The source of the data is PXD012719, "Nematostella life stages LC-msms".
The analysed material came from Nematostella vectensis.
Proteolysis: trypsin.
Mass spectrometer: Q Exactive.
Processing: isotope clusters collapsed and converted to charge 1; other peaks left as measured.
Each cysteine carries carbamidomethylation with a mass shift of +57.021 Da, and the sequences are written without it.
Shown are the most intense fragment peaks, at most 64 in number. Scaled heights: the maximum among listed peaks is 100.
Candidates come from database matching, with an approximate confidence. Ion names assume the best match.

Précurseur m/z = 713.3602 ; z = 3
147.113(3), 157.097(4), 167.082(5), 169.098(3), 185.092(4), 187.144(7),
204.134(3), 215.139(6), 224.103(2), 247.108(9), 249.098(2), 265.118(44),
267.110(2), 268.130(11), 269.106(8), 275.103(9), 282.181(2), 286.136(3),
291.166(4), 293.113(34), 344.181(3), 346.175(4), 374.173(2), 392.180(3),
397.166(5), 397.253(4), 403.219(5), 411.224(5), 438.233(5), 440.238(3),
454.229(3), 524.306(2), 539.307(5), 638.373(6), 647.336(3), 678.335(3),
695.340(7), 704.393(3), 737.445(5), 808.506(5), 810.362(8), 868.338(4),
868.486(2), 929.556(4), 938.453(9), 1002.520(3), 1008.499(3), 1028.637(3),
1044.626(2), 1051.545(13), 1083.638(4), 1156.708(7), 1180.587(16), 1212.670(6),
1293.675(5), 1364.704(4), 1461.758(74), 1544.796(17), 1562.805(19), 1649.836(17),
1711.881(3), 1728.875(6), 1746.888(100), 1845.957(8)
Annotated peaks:
y1 +K	147.113
y2 +G	204.134
y3 +S	291.166
y4 +F	438.233
y6 +QE	695.340
y7 +D	810.362
y8 +K	938.453
y9 +I	1051.545
y10 +E	1180.587
y11 +I	1293.675
y11²⁺	647.336
y12 +A	1364.704
y13 +P	1461.758
y14 +T	1562.805
y15 +S	1649.836
y16 +P	1746.888
y17 +V	1845.957
b2 +EY	293.113
b3 +V	392.180
y14-H2O	1544.796
y16-H2O	1728.875
b2-H2O	275.103
b3-H2O	374.173
a2	265.118
internal-PS-CO	157.097
internal-PS-H2O	167.082
internal-PA	169.098
internal-PS	185.092
internal-PAI	282.181
internal-PAIE	411.224
internal-PSTPA	454.229
internal-PAIEI	524.306
Match: EYVPSTPAIEIKDQEFSGK
Confidence: firm
Precursor error: +0.4 ppm
Intensity explained: 76%
Bonds covered: 16 of 18
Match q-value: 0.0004
Protein's organism: Nematostella vectensis
Neutral mass: 2137.059 Da